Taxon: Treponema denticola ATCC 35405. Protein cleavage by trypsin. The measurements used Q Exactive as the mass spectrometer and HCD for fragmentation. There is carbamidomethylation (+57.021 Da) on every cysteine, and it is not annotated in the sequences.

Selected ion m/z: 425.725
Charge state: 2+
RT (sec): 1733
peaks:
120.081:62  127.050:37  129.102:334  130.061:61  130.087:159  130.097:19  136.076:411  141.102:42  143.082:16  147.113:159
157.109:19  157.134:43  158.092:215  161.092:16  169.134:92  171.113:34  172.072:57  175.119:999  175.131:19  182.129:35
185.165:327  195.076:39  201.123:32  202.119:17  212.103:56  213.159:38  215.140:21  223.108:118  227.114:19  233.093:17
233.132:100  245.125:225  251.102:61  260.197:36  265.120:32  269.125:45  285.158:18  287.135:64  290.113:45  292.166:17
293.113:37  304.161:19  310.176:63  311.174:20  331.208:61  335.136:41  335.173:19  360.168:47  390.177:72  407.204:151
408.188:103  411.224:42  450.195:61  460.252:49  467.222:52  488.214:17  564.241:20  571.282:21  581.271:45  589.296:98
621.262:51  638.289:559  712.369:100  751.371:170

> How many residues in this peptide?
7 residues.

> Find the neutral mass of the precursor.
The m/z less the proton mass (1.00728), all multiplied by 2, is 849.435 Da.

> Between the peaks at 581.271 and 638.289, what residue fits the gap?
Subtraction gives 57.018, which matches the residue mass of glycine (G) (57.021).

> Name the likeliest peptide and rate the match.
VLGNYER (99%)

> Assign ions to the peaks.
imm Y 136.076, y1-H2O+ 157.109, y1-NH3+ 158.092, int. LG 171.113, int. GN 172.072, y1+ 175.119, a2+ 185.165, b2+ 213.159, int. LGN 285.158, y2-NH3+ 287.135, int. YE 293.113, y2+ 304.161, int. GNY 335.136, y3-NH3+ 450.195, y3+ 467.222, y4-NH3+ 564.241, y4+ 581.271, y5-NH3+ 621.262, y5+ 638.289, y6+ 751.371

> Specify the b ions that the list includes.
b2.

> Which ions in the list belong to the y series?
y1, y2, y3, y4, y5 and y6.

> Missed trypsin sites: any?
Missed sites: 0.

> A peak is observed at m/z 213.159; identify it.
m/z 213.159 is identified as b2+, representing the first 2 residues (VL), charge 1+.